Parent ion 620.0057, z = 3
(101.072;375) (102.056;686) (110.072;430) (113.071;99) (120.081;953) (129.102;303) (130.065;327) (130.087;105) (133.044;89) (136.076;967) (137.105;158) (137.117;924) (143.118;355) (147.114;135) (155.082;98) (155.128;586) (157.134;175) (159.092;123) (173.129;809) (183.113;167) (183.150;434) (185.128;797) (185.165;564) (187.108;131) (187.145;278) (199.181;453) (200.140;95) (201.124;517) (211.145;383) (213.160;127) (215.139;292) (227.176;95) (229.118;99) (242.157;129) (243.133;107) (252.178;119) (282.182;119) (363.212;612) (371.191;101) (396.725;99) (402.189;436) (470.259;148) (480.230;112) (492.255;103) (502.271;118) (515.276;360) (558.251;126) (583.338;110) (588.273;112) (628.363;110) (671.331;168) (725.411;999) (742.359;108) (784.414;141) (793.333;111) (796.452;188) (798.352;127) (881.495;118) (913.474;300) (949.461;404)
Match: VSPHASLQELAPIIC[Carbamidomethyl]SK[Label:13C(6)15N(2)]
Assignment confidence: 0.99
Next best: none
Mass error: +2.3 ppm
Share of listed intensity explained: 39%
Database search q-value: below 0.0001
Precursor neutral mass: 1856.995 Da
Explained peaks:
155.128	y1
242.157	y2
402.189	y3
515.276	y4
628.363	y5
725.411	y6
363.212	y6(2+)
796.452	y7
187.108	b2
492.255	b5
949.461	b9
137.117	y1-H2O
113.071	y2-NH3(2+)
282.182	int LAP
371.191	int LQE
101.072	Q immonium
102.056	E immonium
110.072	H immonium
133.044	C(cam) immonium

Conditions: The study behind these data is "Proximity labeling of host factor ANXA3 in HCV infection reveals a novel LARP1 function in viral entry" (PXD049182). Conditions of this sample: organism: Homo sapiens; hepatitis C virus; strain: Huh7.5; material: cell lysate streptavidin pull-down; extract: biotinylated proteins, streptavidin enrichment, in-gel trypsin digest. The sample was digested using trypsin. Setup: Q Exactive, HCD.